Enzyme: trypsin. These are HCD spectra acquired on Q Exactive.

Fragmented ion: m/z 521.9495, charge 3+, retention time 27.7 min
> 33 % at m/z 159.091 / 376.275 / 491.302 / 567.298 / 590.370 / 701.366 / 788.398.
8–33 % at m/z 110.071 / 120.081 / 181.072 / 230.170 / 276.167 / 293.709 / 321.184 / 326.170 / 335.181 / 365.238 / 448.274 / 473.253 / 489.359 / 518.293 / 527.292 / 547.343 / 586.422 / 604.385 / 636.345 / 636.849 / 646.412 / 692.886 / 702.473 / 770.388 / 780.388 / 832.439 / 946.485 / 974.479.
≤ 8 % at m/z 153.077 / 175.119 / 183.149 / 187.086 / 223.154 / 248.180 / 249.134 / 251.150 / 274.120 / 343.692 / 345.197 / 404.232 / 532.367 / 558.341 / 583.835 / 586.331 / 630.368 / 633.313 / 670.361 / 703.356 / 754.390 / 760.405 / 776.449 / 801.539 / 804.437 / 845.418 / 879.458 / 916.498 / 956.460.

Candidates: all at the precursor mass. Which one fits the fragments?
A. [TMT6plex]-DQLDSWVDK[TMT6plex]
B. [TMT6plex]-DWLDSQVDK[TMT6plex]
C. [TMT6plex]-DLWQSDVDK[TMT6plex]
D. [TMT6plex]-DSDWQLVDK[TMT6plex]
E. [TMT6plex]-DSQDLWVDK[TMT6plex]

A. b and y ions matched: 9 for A, 5 for B, 5 for C, 5 for D and 7 for E.

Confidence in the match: very high, 99%
Peaks accounted for: {"immonium W": 159.091, "cleaved tag": 230.170, "internal SW": 274.120, "b1": 345.197, "y1": 376.275, "b2": 473.253, "y2": 491.302, "a3": 558.341, "y3": 590.370, "b4": 701.366, "a5": 760.405, "b5-H2O": 770.388, "y4": 776.449, "b5": 788.398, "a6": 946.485, "b6-H2O": 956.460, "b6": 974.479}